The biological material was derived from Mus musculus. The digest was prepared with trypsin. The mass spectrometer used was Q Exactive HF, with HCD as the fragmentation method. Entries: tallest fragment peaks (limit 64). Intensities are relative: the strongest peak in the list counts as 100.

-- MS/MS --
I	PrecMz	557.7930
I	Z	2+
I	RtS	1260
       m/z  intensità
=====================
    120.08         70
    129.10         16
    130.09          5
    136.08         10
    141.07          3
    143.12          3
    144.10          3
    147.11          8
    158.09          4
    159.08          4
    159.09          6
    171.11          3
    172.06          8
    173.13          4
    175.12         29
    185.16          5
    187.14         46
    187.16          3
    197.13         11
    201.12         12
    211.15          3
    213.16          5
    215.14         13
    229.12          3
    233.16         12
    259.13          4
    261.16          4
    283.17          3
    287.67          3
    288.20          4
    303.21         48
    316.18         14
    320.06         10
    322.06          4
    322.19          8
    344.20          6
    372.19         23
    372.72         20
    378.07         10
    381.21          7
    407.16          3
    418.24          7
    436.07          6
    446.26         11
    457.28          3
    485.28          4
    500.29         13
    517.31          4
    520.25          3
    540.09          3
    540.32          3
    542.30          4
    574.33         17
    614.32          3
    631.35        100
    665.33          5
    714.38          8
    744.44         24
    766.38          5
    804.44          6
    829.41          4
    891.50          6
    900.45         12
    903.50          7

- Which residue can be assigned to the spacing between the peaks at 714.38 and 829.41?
  The two peaks differ by 115.03; this matches aspartate (D), residue mass 115.03.

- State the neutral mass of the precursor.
  From (m/z − 1.00728) × 2 we get 1113.571 Da.

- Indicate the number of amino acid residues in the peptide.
  The peptide has 10 residues.

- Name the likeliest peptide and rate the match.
  TLADYGIFSK
Probability: 0.99
Other contenders: -

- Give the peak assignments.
    120.08 immonium F
  129.10 y1-H2O
  130.09 y1-NH3
  136.08 immonium Y
  147.11 y1
  187.14 a2
  197.13 b2-H2O
  215.14 b2
  381.21 y3
  714.38 y6
  829.41 y7
  900.45 y8

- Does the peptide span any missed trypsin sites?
  Missed sites: 0.

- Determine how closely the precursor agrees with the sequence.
  Error in ppm: +0.7 (calculated m/z 557.7926).

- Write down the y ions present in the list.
  y1, y3, y6, y7 and y8.